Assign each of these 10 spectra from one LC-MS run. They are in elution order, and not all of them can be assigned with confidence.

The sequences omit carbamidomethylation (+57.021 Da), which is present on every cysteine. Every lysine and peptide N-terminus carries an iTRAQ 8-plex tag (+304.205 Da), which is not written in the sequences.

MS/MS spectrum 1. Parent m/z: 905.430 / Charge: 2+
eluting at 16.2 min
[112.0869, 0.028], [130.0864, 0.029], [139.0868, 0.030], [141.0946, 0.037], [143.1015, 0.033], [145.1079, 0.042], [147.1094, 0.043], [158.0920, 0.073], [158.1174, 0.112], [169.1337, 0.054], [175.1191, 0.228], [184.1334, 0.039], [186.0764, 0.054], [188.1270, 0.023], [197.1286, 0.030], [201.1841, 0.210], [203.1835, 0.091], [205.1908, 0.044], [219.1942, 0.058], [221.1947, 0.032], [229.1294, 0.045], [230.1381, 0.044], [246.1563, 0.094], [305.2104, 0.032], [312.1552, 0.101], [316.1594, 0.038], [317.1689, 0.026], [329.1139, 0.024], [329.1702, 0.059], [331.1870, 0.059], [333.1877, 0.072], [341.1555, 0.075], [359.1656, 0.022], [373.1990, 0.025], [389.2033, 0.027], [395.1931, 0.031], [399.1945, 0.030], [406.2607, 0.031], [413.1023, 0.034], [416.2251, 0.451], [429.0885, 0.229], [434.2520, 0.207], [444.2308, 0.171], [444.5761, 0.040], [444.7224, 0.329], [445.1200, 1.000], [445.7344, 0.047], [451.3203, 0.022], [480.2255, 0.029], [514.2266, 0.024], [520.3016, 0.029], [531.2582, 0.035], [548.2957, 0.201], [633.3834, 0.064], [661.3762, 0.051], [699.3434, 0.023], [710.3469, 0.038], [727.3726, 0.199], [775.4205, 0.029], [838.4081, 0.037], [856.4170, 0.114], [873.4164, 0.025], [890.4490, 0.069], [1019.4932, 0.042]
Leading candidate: ENINDEPVDM(ox)SAR
ID confidence: confident
Elemental formula: C66[13C]7H120N21[15N]O29S
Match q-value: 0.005
Fragment matches: y4-64 (416.2251), y1 (175.1191), b1 (434.2520), b2 (548.2957), y7-64 (727.3726), y8-64 (856.4170), int PVD (312.1552), y2 (246.1563), y1-17 (158.0920), y3 (333.1877), b5 (890.4490), a3 (633.3834), b3 (661.3762), y2-17 (229.1294), b6 (1019.4932), y3-17 (316.1594), y5-64 (531.2582), intact tag (305.2104), a1 (406.2607), b4 (775.4205), a2 (520.3016), y4 (480.2255), imm. R-17 (112.0869), b5-17 (873.4164)

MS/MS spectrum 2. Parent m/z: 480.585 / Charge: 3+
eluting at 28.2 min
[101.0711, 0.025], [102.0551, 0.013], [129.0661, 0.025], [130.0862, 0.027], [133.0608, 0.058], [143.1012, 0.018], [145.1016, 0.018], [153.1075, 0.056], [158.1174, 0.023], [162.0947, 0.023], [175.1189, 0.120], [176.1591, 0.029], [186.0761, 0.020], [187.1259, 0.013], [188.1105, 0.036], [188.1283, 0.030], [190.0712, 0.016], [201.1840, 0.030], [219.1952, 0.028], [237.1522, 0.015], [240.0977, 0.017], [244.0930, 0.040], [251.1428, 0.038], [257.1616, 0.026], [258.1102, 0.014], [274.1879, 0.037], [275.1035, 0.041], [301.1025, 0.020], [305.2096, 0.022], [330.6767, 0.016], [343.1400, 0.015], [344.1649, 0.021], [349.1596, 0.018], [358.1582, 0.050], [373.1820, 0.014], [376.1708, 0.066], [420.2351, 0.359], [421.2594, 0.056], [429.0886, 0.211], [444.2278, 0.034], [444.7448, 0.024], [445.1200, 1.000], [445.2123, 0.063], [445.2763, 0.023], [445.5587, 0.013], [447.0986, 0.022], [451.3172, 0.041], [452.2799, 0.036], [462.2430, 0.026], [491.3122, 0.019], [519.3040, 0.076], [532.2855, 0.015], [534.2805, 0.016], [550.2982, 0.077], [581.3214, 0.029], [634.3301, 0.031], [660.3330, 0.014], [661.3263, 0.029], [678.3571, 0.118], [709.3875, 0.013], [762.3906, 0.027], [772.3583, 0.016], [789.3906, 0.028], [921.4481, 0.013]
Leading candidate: no reliable match

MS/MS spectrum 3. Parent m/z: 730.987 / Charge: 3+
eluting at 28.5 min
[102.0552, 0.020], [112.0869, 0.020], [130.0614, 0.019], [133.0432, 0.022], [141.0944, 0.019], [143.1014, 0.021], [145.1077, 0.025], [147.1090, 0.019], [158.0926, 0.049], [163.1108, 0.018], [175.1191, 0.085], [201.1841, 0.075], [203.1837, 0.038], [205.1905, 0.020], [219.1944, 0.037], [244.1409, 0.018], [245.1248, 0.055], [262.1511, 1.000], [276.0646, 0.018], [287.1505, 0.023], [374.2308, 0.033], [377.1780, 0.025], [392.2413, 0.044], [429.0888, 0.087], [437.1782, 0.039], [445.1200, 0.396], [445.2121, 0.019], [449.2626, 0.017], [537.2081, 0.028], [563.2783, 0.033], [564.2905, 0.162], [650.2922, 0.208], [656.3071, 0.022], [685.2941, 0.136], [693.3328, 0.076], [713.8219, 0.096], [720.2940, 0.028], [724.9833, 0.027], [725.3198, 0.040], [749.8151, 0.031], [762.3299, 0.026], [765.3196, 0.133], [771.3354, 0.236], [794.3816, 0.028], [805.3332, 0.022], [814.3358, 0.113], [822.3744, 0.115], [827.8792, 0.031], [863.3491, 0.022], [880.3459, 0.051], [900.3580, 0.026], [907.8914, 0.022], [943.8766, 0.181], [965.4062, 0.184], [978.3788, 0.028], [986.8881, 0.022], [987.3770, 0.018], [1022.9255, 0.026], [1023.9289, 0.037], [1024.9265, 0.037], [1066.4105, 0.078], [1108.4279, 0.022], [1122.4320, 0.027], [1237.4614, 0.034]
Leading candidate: SGDEEFRGEDDLCDSR
ID confidence: confident
Elemental formula: C80[13C]7H135N26[15N]O37S
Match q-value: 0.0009
Fragment matches: y2 (262.1511), b11^2+ (771.3354), y5 (650.2922), b14^2+ (965.4062), b3 (564.2905), y11^2+ (685.2941), y6 (765.3196), b5 (822.3744), y13^2+ (814.3358), b10^2+ (713.8219), y1 (175.1191), y9 (1066.4105), b4 (693.3328), y2-17 (245.1248), y7 (880.3459), y1-17 (158.0926), b1 (392.2413), prec-17^3+ (725.3198), b7^2+ (563.2783), b12^2+ (827.8792), y12^2+ (749.8151), a5 (794.3816), y4 (537.2081), prec-18^3+ (724.9833), y15^2+ (900.3580), b11-18^2+ (762.3299), y3 (377.1780), b9^2+ (656.3071), y13-18^2+ (805.3332), imm. C(cam) (133.0432), b13^2+ (907.8914), imm. R-17 (112.0869), imm. E (102.0552), y2-18 (244.1409), int CD (276.0646), b2 (449.2626)

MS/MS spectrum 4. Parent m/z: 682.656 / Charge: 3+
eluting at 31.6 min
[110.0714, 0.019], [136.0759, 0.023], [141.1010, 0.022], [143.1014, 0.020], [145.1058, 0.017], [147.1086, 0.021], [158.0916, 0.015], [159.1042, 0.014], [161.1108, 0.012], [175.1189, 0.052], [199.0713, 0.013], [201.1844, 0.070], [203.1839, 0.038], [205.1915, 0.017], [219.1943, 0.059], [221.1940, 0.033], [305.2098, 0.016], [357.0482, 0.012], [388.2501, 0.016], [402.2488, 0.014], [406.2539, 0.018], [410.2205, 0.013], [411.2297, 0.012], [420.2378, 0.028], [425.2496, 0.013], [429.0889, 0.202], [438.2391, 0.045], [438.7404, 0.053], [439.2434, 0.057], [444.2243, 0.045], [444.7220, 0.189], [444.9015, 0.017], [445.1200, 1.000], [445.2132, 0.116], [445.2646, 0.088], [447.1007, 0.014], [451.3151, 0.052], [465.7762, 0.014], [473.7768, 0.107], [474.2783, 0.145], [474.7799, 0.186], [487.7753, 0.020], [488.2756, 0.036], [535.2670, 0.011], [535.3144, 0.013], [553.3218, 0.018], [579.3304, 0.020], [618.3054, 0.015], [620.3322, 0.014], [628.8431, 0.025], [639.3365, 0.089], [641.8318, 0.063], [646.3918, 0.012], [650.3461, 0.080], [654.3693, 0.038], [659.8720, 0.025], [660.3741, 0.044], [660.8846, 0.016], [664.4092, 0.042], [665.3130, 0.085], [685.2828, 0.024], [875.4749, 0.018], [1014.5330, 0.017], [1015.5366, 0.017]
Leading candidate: no peptide assigned

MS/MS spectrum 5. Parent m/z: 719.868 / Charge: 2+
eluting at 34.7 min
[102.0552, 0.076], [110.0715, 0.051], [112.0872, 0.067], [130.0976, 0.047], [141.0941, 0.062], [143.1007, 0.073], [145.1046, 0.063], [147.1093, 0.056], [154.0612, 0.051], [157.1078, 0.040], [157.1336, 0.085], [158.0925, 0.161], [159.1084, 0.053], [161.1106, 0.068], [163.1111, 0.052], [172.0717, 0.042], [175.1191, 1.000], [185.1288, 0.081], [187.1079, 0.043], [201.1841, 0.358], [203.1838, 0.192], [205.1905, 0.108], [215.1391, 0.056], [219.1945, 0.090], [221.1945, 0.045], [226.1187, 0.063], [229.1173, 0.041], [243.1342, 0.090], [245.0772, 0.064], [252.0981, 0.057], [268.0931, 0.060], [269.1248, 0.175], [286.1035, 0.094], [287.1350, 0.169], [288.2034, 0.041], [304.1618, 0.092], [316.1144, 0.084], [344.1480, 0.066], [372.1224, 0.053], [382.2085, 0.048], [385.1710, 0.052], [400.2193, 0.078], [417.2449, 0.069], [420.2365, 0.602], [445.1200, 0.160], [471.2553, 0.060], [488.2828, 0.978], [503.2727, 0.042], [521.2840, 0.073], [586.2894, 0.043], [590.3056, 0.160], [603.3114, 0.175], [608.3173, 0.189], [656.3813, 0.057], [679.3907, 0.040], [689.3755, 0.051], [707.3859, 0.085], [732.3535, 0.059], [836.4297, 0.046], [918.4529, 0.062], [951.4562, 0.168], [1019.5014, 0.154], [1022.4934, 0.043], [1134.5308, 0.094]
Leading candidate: DTSVEDALER
ID confidence: confident
Elemental formula: C52[13C]7H99N16[15N]O24
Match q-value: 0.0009
Fragment matches: y1 (175.1191), y4 (488.2828), b1 (420.2365), b3 (608.3173), y5 (603.3114), y2-17 (287.1350), b6 (951.4562), y1-17 (158.0925), b3-18 (590.3056), y9 (1019.5014), y2 (304.1618), int LE (243.1342), int AL-28 (157.1336), b4 (707.3859), int EDA (316.1144), int AL (185.1288), y3-17 (400.2193), imm. E (102.0552), b2 (521.2840), y3 (417.2449), imm. R-17 (112.0872), int VED (344.1480), int ED (245.0772), y8 (918.4529), y4-17 (471.2553), y6 (732.3535), int LE-28 (215.1391), b4-18 (689.3755), b5 (836.4297), b7 (1022.4934), y5-17 (586.2894), int SV (187.1079), b2-18 (503.2727), int VE (229.1173), a4 (679.3907), y1-18 (157.1078)

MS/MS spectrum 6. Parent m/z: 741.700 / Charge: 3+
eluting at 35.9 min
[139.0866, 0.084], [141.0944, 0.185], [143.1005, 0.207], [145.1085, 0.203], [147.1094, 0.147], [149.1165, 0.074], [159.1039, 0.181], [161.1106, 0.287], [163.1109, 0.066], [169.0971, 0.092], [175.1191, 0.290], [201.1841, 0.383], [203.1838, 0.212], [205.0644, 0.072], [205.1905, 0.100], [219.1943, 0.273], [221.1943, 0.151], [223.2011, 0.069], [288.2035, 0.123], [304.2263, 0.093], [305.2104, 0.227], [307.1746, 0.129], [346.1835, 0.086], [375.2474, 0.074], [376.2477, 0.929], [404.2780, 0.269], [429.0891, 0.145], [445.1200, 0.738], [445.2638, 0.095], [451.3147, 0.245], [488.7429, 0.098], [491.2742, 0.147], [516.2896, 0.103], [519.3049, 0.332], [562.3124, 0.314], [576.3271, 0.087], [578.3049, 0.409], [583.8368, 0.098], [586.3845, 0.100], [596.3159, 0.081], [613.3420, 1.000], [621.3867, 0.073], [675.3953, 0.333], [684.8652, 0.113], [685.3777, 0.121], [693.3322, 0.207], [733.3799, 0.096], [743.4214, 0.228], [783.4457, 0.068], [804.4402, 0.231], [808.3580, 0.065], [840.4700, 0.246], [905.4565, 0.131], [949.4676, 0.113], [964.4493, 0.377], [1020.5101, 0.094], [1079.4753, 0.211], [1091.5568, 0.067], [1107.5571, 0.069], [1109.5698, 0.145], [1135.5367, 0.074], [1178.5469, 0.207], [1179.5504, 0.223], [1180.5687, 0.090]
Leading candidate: GEAIETDDTM(ox)GGIPAVNGR
ID confidence: confident
Elemental formula: C84[13C]7H151N26[15N]O35S
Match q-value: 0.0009
Fragment matches: y6 (613.3420), b4 (675.3953), b3 (562.3124), y1 (175.1191), y9 (840.4700), b5 (804.4402), intact tag (305.2104), b2 (491.2742), y6^2+ (307.1746), y5 (516.2896), b7 (1020.5101), y3 (346.1835), y6-17 (596.3159), b8 (1135.5367), a8 (1107.5571), y8 (783.4457)

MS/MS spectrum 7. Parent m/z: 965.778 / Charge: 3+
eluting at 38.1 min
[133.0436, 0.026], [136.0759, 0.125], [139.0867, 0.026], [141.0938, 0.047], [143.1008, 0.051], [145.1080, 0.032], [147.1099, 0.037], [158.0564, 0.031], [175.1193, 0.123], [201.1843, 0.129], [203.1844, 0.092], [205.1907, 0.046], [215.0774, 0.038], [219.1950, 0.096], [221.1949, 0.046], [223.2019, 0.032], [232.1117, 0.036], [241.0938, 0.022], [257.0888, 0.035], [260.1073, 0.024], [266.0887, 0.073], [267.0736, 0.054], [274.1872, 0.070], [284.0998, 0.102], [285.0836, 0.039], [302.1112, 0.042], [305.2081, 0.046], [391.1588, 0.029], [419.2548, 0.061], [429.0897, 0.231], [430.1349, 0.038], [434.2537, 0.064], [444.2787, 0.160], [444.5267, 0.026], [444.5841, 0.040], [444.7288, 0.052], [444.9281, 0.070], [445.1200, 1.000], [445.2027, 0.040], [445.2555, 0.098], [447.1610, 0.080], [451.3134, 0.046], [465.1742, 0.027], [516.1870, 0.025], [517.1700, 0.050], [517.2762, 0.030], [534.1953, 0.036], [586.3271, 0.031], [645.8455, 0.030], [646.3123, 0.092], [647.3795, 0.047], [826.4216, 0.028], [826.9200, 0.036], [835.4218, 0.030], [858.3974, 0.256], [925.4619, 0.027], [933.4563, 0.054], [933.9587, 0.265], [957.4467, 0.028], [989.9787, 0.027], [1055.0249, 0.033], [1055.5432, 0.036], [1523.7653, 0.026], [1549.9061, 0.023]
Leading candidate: unidentified

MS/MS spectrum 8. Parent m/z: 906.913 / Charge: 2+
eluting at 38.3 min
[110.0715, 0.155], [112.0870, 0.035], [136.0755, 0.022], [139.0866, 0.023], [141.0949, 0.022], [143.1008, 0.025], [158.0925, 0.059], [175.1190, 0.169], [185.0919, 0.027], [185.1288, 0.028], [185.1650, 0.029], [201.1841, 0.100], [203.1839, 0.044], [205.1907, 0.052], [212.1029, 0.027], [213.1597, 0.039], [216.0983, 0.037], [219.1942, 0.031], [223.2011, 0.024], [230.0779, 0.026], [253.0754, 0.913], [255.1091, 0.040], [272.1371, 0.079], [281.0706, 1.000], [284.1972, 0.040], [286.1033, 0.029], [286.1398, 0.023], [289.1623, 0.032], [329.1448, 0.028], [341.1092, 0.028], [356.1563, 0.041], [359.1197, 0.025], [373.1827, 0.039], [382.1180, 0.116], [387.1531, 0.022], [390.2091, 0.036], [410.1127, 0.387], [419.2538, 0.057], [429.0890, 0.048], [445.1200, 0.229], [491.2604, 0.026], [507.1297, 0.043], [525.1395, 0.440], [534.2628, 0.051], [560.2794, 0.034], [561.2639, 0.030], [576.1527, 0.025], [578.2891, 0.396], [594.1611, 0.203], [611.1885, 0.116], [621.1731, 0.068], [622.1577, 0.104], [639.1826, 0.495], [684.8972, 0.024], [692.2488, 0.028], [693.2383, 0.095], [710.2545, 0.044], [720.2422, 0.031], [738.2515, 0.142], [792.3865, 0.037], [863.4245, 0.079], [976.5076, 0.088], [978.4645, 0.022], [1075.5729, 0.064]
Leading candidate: unknown

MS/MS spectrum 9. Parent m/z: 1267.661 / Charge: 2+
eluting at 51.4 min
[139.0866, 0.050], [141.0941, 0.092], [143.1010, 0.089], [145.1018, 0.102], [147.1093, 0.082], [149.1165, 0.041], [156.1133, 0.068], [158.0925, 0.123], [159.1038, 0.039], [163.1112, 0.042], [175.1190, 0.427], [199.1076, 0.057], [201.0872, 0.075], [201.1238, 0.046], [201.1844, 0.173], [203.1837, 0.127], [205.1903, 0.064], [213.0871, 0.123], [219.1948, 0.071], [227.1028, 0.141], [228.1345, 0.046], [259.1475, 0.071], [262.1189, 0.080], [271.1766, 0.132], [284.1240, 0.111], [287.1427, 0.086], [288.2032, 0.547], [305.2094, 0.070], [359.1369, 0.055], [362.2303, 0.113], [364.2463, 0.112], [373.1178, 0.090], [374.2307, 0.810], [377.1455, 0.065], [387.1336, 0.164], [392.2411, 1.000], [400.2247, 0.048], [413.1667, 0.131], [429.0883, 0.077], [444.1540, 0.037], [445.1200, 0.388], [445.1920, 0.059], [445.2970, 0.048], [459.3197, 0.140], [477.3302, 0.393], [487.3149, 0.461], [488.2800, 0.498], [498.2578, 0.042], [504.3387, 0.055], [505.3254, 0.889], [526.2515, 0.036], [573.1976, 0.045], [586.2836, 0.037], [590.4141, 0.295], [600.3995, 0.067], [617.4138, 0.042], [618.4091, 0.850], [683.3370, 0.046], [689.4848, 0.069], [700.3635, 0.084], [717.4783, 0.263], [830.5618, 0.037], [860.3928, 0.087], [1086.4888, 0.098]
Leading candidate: SLLVINFDLEPECPDAELR
ID confidence: confident
Elemental formula: C105[13C]7H180N27[15N]O36S
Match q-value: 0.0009
Fragment matches: b1 (392.2411), b2 (505.3254), b3 (618.4091), y2 (288.2032), y4 (488.2800), b2-18 (487.3149), y1 (175.1190), a2 (477.3302), a3 (590.4141), b4 (717.4783), int PEC (387.1336), int EP (227.1028), y2-17 (271.1766), int PDAE (413.1667), int PD (213.0871), y1-17 (158.0925), a1 (364.2463), int PDA (284.1240), y9 (1086.4888), int CPD (373.1178), y7 (860.3928), y6 (700.3635), int NF (262.1189), int AE (201.0872), intact tag (305.2094), a4 (689.4848), b3-18 (600.3995), int NFD (377.1455), int EP-28 (199.1076), y3-17 (400.2247), int IN (228.1345), y6-17 (683.3370), b5 (830.5618), int CPDA (444.1540), y5-17 (586.2836), int PDAEL (526.2515)

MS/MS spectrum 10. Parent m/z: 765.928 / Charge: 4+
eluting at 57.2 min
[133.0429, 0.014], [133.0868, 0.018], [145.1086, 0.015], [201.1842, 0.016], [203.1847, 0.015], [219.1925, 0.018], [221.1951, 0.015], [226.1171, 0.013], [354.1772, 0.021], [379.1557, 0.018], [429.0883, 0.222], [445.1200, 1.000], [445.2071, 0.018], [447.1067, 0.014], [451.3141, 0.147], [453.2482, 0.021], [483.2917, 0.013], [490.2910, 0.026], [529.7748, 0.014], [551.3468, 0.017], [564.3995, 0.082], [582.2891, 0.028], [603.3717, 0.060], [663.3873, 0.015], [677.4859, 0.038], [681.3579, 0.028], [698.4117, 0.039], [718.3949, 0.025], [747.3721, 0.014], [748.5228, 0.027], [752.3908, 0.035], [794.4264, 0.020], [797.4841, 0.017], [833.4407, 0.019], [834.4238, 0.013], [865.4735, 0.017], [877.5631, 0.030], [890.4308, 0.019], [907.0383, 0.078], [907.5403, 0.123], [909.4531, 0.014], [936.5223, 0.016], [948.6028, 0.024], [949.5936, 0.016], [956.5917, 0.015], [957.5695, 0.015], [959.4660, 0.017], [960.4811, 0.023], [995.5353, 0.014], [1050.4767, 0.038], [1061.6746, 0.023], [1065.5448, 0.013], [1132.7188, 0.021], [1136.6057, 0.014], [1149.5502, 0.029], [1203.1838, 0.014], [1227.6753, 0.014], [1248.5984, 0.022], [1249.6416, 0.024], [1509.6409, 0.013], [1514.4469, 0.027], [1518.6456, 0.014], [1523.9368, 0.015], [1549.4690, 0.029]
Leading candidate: NAIDDGCVVPGAGAVEVALAEALIK
ID confidence: confident
Elemental formula: C120[13C]14H226N34[15N]2O42S
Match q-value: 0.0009
Fragment matches: y1 (451.3141), y16^2+ isotope (907.5403), y2 (564.3995), y16^2+ (907.0383), b3 (603.3717), y3 (677.4859), b7 (1050.4767), y5 (877.5631), b8 (1149.5502), y4 (748.5228), b2 (490.2910), b4 (718.3949), y6 (948.6028), y7 (1061.6746), b9 (1248.5984), int PGAGA (354.1772), y8 (1132.7188), int PGAGAV (453.2482), b5 (833.4407), b6 (890.4308), y6 isotope (949.5936), y17^2+ (956.5917), imm. C(cam) (133.0429), int PGA (226.1171)

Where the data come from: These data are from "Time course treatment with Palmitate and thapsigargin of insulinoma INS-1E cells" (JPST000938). Biological source: Rattus rattus. Recorded for this sample: material: INS-1E insulinoma cells; strain: INS-1E. Digestion enzyme: trypsin. How were the spectra acquired? On LTQ Orbitrap Velos, using HCD.